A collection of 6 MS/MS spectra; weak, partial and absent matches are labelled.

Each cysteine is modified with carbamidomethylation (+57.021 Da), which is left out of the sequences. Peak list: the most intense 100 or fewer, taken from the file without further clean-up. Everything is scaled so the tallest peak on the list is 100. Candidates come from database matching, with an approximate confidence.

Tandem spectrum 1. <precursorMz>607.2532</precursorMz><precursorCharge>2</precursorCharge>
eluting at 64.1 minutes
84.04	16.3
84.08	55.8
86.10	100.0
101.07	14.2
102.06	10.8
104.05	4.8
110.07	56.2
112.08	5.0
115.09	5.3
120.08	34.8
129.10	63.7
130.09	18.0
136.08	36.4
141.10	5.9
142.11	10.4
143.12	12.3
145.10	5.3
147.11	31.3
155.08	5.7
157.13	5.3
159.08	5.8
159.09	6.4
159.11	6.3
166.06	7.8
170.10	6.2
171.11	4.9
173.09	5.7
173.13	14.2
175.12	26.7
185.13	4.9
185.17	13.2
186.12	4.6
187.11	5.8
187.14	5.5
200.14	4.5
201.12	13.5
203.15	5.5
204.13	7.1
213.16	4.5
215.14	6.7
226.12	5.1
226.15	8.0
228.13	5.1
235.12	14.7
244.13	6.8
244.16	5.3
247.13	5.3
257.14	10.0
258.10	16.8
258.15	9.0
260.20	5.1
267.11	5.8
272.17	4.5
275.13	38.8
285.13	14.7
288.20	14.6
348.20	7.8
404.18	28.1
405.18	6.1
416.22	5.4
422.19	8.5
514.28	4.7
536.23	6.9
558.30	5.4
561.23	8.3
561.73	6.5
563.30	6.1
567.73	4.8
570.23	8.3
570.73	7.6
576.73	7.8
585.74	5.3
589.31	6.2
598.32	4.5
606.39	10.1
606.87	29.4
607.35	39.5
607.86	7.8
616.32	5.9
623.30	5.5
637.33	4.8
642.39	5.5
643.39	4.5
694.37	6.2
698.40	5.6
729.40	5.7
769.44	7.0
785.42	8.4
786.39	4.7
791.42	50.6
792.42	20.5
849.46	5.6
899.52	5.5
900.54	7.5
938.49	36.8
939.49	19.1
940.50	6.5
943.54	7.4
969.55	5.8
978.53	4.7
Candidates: unidentified

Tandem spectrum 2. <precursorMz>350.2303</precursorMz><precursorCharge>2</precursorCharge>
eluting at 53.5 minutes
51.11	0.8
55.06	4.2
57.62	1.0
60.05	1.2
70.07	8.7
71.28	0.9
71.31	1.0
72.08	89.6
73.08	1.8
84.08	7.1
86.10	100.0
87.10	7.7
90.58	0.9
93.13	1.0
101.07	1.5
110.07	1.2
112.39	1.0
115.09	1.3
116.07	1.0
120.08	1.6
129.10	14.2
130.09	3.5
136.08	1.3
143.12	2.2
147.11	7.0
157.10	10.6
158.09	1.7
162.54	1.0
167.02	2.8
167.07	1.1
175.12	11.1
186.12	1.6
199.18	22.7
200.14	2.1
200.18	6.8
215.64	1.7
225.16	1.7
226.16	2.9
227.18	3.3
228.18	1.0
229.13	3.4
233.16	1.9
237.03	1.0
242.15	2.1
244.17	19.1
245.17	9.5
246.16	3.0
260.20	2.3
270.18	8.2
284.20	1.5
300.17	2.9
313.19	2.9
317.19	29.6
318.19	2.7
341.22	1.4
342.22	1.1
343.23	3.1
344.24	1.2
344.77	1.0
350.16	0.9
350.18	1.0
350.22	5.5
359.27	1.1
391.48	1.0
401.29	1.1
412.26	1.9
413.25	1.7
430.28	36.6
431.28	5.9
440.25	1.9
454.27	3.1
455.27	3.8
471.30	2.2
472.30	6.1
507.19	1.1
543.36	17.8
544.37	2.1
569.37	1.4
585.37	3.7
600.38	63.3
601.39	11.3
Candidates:
1. VGLIAAR (0.90)
Chemical formula: C31H58N10O8
Peaks accounted for: 86.10 [Imm-L/I], 72.08 [Imm-V], 600.38 [y6], 430.28 [y4], 317.19 [y3], 199.18 [internal LI-CO], 543.36 [y5], 129.10 [a2], 601.39 [y6 isotope], 175.12 [y1], 157.10 [b2], 270.18 [b3], 87.10 [Imm-L/I isotope], 200.18 [internal LI-CO isotope], 431.28 [y4 isotope], 229.13 [y2-NH3], 227.18 [internal LI], 246.16 [y2], 300.17 [y3-NH3], 318.19 [y3 isotope], 544.37 [y5 isotope], 73.08 [Imm-V isotope], 215.64 [y4^2], 158.09 [y1-NH3], 413.25 [y4-NH3], 284.20 [internal GLI], 341.22 [precursor-H2O^2], 228.18 [internal LI isotope]

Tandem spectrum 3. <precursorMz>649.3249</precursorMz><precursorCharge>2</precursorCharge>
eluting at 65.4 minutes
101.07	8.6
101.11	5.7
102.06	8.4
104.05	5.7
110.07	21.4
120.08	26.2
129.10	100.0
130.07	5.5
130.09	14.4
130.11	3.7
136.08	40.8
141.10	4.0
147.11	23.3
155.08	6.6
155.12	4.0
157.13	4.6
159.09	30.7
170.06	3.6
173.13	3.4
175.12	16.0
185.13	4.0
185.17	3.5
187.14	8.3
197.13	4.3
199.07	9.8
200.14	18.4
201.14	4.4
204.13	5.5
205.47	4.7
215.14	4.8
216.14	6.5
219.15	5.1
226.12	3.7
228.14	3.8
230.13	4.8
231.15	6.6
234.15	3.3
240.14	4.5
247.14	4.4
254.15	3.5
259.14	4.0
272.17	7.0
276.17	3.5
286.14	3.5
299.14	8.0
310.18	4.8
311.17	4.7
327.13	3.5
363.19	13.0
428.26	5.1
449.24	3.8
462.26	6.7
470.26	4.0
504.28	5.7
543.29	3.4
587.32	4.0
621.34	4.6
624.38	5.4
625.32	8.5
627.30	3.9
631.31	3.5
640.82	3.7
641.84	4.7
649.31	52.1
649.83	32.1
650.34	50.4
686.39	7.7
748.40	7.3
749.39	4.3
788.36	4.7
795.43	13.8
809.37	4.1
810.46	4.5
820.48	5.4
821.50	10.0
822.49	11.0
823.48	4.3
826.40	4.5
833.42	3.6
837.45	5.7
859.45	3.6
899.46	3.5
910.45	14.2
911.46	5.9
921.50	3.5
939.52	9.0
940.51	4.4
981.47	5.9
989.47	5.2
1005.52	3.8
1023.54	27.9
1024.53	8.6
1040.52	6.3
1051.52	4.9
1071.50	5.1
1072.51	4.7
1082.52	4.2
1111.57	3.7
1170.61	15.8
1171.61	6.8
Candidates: no reliable match

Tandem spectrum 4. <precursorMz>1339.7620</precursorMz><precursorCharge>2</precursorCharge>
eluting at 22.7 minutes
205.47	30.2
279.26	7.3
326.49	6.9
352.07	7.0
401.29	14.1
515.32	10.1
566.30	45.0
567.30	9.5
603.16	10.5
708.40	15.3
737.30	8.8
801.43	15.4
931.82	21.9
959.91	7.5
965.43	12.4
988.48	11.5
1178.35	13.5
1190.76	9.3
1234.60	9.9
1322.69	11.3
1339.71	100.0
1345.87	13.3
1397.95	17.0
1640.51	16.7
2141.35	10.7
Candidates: unassigned

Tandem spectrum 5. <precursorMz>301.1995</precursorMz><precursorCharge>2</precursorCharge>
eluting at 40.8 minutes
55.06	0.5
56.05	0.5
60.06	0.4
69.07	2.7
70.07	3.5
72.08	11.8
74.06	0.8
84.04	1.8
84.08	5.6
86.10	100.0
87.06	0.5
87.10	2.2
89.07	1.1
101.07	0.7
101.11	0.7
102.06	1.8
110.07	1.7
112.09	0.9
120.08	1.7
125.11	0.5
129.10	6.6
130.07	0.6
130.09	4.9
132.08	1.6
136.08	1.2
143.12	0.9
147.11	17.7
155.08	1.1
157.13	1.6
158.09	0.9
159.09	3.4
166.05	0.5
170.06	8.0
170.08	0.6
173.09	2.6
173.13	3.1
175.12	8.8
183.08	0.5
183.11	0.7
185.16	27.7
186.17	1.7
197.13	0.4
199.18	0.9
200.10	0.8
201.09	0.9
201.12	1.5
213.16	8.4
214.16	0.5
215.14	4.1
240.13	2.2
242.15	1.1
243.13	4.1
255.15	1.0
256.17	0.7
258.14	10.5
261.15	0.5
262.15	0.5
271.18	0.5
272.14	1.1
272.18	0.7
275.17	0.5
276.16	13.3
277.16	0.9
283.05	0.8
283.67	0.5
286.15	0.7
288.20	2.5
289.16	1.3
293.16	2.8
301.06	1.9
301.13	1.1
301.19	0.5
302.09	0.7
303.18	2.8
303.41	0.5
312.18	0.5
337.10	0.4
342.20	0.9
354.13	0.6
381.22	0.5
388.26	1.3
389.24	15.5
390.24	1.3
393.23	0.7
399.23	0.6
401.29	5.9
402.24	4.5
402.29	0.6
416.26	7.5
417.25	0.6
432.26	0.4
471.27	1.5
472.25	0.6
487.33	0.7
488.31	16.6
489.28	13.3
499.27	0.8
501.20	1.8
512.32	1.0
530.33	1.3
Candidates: no confident match

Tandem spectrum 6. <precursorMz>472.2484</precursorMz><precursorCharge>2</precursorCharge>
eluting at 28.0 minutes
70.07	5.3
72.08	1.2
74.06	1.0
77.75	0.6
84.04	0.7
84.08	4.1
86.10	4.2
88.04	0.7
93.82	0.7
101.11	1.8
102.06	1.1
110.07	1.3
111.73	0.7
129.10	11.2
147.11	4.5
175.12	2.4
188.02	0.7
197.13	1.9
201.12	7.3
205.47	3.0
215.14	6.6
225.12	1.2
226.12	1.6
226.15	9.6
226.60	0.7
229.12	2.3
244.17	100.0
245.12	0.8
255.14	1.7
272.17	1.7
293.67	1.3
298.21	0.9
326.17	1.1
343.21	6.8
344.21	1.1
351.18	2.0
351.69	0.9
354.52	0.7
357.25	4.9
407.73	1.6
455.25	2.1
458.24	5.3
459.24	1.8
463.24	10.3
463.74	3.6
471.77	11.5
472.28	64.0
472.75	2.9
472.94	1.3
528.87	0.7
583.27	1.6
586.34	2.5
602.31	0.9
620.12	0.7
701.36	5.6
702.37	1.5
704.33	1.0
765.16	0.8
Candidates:
1. ELDKDAPR (0.99)
Chemical formula: C39H66N12O15
Peaks accounted for: 463.24 [precursor-H2O^2], 343.21 [y3], 215.14 [a2], 701.36 [y6], 70.07 [Imm-P], 458.24 [y4], 86.10 [Imm-L/I], 84.08 [Imm-K-NH3], 463.74 [precursor-H2O^2 isotope], 586.34 [y5], 175.12 [y1], 351.18 [y6^2], 459.24 [y4 isotope], 101.11 [Imm-K], 272.17 [y2], 255.14 [y2-NH3], 407.73 [y7^2], 583.27 [b5-H2O], 702.37 [y6 isotope], 293.67 [y5^2], 225.12 [b2-H2O], 102.06 [a1], 344.21 [y3 isotope], 351.69 [y6^2 isotope], 84.04 [Imm-E-H2O], 88.04 [Imm-D]

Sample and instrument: Organism of origin: Homo sapiens. The study examines how H3.3K27M oncohistones drive CREB5/ID1 expression to sustain stem-like states in diffuse intrinsic pontine glioma (DIPG) cells, and how CREB5 works with the chromatin remodeler BRG1. This dataset is an anti-Flag immunoprecipitation mass spectrometry experiment in DIPG cells, comparing a Flag-tagged bait with an empty vector control. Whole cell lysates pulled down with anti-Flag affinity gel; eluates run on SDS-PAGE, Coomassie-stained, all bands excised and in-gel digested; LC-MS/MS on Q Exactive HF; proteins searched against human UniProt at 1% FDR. The sample: material: cells; extract: anti-Flag immunoprecipitation. For digestion, trypsin was used. Setup: Q Exactive HF, HCD.